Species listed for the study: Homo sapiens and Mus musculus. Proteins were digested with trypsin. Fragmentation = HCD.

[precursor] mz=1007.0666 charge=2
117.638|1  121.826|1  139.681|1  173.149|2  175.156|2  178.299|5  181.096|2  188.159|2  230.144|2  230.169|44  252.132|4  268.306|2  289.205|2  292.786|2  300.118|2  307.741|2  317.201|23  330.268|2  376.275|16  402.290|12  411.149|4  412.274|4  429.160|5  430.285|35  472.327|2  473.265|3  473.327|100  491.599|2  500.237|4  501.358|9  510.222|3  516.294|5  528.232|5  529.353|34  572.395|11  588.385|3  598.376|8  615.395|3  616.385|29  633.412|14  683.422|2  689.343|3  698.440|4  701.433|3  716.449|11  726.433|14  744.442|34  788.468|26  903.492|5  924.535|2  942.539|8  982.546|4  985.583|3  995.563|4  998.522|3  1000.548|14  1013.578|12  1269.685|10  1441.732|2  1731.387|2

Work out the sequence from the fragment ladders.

Precursor m/z 1007.0666, charge 2+, neutral mass 2012.119 Da.

y series read C-terminus first; origin at water plus a proton (19.018):
y1 376.275: +357.257 = K(+229.16)
y2 473.327: +97.052 = P
y3 572.395: +99.068 = V
y4 701.433: +129.038 = E
y5 788.468: +87.035 = S
y6 903.492: +115.024 = perhaps D
y7 1000.548: +97.056 = P
y(n) 1269.685: +269.137 = a gap (residues unknown)
The gap from the last y ion to the whole peptide (MH+) is 743.44, which corresponds to a gap (residues unknown)

With a proton (1.007) as the starting point, the b ladder from the N-terminus reads:
b1 317.201: +316.194 = S with the terminal +229.16
b2 430.285: +113.084 = L/I
b3 529.353: +99.068 = V
b4 616.385: +87.032 = S
b5 744.442: +128.057 = Q
b7 942.539: +198.097 = possibly P + T (order not shown)
b8 1013.578: +71.039 = A
b(n) 1441.732: +428.154 = a gap (residues unknown)
From the end of the b ladder to the whole peptide (MH+, less water): 553.38 = a gap (residues unknown)

Reading, N- to C-terminus: [TMT6plex]-SLVSQ<198.097>AP<115.024>SEVPK[TMT6plex] (unresolved stretches are given as masses). I and L are not distinguished.

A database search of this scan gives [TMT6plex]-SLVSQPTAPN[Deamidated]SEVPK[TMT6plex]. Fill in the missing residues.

- PT: calculated 198.100, observed 198.097
- N[Deamidated]: calculated 115.027, observed 115.024
The peptide's calculated mass is 2012.120 Da.

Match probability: 0.99
Peaks accounted for: 473.33 y2, 230.17 cleaved tag, 430.29 b2, 529.35 b3, 744.44 b5, 616.39 b4, 788.47 y5, 317.20 b1, 376.28 y1, 1000.55 y7, 726.43 b5-18, 402.29 a2, 1013.58 b8, 716.45 a5, 572.40 y3, 1269.69 y10, 501.36 a3, 942.54 b7, 598.38 b4-18, 903.49 y6, 528.23 internal-PN[Deamidated]SEV, 429.16 internal-PN[Deamidated]SE, 982.55 y7-18, 412.27 b2-18, 995.56 b8-18, 701.43 y4, 985.58 a8, 1441.73 b12, 924.54 b7-18, 289.21 a1, 683.42 y4-18, 300.12 internal-PN[Deamidated]S